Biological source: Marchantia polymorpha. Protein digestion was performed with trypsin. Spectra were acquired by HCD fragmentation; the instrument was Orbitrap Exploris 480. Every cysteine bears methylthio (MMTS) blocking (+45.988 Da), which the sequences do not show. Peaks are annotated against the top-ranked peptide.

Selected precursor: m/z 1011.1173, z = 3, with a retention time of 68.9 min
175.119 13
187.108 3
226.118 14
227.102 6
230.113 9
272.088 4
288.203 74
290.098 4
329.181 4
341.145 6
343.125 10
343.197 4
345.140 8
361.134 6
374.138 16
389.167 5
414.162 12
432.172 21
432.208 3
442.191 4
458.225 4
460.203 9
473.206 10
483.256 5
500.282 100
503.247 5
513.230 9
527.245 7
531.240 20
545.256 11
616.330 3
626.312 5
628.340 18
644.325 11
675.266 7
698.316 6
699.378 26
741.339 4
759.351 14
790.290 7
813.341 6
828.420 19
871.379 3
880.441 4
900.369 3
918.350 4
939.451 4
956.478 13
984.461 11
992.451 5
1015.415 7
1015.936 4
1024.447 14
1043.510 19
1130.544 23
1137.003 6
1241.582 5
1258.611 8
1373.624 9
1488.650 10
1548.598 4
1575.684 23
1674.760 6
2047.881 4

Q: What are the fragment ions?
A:
175.119 → y1
187.108 → b2
226.118 → int. PQ
227.102 → int. PE
230.113 → int. SAA
272.088 → int. SDS-18
288.203 → y2
290.098 → int. SDS
341.145 → int. DPQ
343.197 → int. SAAI
345.140 → int. SQE
361.134 → int. SDSA
374.138 → int. PEM[Oxidation]
389.167 → b4
432.172 → int. SSQE
432.208 → a5
442.191 → b5-18
460.203 → b5
473.206 → int. PEM[Oxidation]V
483.256 → y4-17
500.282 → y4
503.247 → a6
513.230 → b6-18
531.240 → b6
616.330 → a7
626.312 → b7-18
628.340 → y5
644.325 → b7
675.266 → int. PEM[Oxidation]VSD
698.316 → int. PQPEM[Oxidation]V
699.378 → y6
741.339 → b8-18
759.351 → b8
828.420 → y7
939.451 → y8-17
956.478 → y8
984.461 → b10
992.451 → y18-64(2+)
1015.936 → y18-17(2+)
1024.447 → y18(2+)
1043.510 → y9
1130.544 → y10
1137.003 → y20(2+)
1241.582 → y11-17
1258.611 → y11
1373.624 → y12
1488.650 → y13
1575.684 → y14
1674.760 → y15
2047.881 → y18

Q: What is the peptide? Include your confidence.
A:
  VSDSAAIDPQPEM[Oxidation]VSDDQSSQEAQPDLR [0.99]

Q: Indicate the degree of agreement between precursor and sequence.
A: The deviation from the calculated m/z of 1011.1193 is -2.0 ppm.

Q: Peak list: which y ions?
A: y1, y2, y4, y5, y6, y7, y8, y9, y10, y11, y12, y13, y14, y15, y18 and y20.

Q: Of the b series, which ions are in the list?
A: b2, b4, b5, b6, b7, b8 and b10.

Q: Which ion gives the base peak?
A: m/z 500.282, ion y4, the last 4 residues (PDLR), charge 1+.